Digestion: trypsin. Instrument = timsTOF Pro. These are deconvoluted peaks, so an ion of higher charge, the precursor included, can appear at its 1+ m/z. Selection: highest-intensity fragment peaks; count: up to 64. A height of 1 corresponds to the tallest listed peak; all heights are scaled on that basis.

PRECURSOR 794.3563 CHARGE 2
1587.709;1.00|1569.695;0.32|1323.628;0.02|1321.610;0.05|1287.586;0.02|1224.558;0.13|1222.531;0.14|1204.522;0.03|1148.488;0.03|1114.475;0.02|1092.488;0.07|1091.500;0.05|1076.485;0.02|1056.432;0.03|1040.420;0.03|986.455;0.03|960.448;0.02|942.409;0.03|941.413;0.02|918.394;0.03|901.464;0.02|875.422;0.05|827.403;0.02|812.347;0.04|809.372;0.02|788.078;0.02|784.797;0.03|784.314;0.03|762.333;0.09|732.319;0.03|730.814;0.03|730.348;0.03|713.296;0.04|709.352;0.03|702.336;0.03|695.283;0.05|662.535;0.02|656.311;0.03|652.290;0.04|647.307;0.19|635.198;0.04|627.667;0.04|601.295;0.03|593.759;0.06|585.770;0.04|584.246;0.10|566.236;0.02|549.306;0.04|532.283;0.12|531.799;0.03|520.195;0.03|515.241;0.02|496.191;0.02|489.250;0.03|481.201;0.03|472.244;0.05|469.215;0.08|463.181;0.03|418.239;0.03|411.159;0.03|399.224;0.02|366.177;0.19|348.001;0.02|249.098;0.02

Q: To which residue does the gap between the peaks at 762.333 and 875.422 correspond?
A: With a residue mass of 113.084, leucine or isoleucine (L/I) matches the gap of 113.089.

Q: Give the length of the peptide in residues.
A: The peptide has 13 residues.

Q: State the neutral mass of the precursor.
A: 1586.698 Da, found by subtracting 1.00728 from the m/z and multiplying the difference by 2.

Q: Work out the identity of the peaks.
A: 418.239 (y(3) +KDR); 532.283 (y(4) +N); 647.307 (y(5) +N(+0.98)); 762.333 (y(6) +D); 875.422 (y(7) +I); 1091.500 (y(9) +SE); 1222.531 (y(10) +M); 1321.610 (y(11) +V); 366.177 (b(3) +EHV); 584.246 (b(5) +MS); 713.296 (b(6) +E); 941.413 (b(8) +ID); 1056.432 (b(9) +N(+0.98)); 986.455 (y(8)-H2O); 1204.522 (y(10)-H2O); 652.290 (y(11)-H2O^2); 249.098 (b(2)-H2O); 566.236 (b(5)-H2O); 695.283 (b(6)-H2O); 1587.709 (p); 942.409 (b(8) iso1)

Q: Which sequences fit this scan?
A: EHVMSEIDN(+0.98)NKDR
Probability: 0.99